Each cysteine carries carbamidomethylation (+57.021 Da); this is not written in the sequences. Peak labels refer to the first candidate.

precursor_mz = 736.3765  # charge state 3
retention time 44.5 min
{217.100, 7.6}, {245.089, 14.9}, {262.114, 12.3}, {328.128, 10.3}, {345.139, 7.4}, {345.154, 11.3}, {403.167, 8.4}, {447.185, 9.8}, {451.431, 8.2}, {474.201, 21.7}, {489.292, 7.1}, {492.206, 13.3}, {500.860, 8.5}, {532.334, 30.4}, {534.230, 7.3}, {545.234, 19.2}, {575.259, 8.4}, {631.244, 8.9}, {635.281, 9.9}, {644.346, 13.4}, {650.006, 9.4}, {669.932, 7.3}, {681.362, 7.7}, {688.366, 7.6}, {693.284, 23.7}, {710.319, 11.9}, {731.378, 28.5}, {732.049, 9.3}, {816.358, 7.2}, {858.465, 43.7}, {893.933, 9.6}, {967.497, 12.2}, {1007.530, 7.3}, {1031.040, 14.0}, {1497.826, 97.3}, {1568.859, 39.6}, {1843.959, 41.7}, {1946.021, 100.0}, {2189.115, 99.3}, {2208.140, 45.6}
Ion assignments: y4 (532.33), y10++ (644.35), y12 +PL (1497.83), y13 +A (1568.86), y14++ +F (858.47), y16 +TE (1946.02), b2 +FN (262.11), b4 +TE (492.21), b6 +FA (710.32), b2-NH3 (245.09), b3-H2O (345.15), b4-H2O (474.20), b6-NH3 (693.28), internal-NTE (345.14)
What it could be:
1) FNTEFAPLFDDHLKPIFR	90%
Chemical formula: C106H151N25O27
Monoisotopic mass: 2206.1211 Da
Share of listed intensity explained: 51%
Bonds covered: 6 of 17
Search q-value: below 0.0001
Protein's organism: Caulobacter vibrioides
Order not shown by the fragments: F1-N2, T3-E4, P7-L8, F9-K14, P15-R18

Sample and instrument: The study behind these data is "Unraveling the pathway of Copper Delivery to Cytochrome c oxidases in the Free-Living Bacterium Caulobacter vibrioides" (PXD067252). Species sampled: Caulobacter vibrioides NA1000. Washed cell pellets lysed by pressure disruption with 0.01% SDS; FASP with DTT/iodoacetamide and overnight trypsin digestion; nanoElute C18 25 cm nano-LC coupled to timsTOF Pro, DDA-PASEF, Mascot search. Conditions of this sample: strain: NA1000; material: whole cells. Digestion enzyme: trypsin. Spectra were acquired on timsTOF Pro.